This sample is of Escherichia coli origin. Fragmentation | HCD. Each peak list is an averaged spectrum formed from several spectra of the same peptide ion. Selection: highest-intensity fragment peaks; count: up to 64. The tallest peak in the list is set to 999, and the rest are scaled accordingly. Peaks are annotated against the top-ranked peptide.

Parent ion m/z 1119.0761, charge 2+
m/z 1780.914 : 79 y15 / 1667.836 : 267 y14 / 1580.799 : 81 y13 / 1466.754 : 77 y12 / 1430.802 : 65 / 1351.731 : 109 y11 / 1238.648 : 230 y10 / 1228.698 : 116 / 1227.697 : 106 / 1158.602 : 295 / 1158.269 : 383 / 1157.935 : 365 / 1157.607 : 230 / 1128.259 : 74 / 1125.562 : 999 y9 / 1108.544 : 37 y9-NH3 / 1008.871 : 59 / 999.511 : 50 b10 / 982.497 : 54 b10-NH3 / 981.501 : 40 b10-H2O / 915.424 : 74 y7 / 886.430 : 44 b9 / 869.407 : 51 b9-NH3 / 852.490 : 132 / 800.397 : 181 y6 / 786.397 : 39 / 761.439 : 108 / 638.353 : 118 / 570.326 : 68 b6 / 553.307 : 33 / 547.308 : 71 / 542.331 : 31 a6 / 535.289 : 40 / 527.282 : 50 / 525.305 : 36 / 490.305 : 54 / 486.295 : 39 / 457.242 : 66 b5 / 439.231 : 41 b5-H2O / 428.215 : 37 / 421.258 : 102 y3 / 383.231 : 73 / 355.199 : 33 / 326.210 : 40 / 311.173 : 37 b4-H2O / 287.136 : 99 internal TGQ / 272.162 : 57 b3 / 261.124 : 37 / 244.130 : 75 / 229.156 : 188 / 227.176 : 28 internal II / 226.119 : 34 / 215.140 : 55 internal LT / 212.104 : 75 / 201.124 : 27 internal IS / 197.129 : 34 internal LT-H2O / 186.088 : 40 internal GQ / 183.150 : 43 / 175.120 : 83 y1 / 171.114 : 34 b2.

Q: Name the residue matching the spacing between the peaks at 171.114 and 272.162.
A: They sit 101.048 apart, and that matches threonine (T) (residue mass 101.048).

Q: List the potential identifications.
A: GLTGQISNDIIPIDYTDFVR
Posterior probability: 0.99

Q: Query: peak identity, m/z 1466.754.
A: That peak, m/z 1466.754, is y12: the last 12 residues (DIIPIDYTDFVR), charge 1+.

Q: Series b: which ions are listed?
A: b2, b3, b5, b6, b9 and b10.

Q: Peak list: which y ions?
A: y1, y3, y6, y7, y9, y10, y11, y12, y13, y14 and y15.

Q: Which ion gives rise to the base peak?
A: Ion y9 is the peak at m/z 1125.562: the last 9 residues (PIDYTDFVR), charge 1+.